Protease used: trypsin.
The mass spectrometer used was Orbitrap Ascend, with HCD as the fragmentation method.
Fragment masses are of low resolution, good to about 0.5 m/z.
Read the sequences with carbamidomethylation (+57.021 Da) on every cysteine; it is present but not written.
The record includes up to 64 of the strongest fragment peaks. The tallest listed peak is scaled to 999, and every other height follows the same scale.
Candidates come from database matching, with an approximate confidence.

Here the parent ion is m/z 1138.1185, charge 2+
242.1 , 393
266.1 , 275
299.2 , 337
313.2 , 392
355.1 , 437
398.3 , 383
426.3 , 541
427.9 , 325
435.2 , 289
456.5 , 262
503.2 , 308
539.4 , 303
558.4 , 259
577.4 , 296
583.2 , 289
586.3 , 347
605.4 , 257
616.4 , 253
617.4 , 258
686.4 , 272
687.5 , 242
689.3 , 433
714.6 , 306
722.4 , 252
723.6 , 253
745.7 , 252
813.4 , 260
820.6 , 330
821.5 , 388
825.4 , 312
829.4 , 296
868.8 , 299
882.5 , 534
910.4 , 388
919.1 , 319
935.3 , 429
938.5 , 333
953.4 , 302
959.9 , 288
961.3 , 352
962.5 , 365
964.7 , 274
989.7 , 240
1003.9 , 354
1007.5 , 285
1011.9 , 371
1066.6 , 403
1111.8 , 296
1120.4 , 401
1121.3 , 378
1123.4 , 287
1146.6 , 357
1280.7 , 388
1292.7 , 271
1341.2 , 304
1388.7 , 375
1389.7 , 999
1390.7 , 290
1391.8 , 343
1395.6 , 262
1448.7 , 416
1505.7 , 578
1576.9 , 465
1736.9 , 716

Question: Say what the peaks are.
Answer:
242.1 y(2) +SK(+8)
299.2 y(3) +G
503.2 y(5) +GF
616.4 y(6) +I
745.7 y(7) +E
882.5 y(8) +H
953.4 y(9) +A
1066.6 y(10) +L
1448.7 y(14)
1505.7 y(15) +G
1576.9 y(16) +A
1736.9 y(17) +C
868.8 y(17) 2+
961.3 y(19) 2+ +AI
355.1 b(4)
426.3 b(5) +A
539.4 b(6) +I
266.1 b(3)-H2O
1007.5 b(11)-H2O

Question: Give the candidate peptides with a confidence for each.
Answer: {"GLIAAICAGPTALLAHEIGFGSK(+8)": "near certain"}

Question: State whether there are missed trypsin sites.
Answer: No missed sites.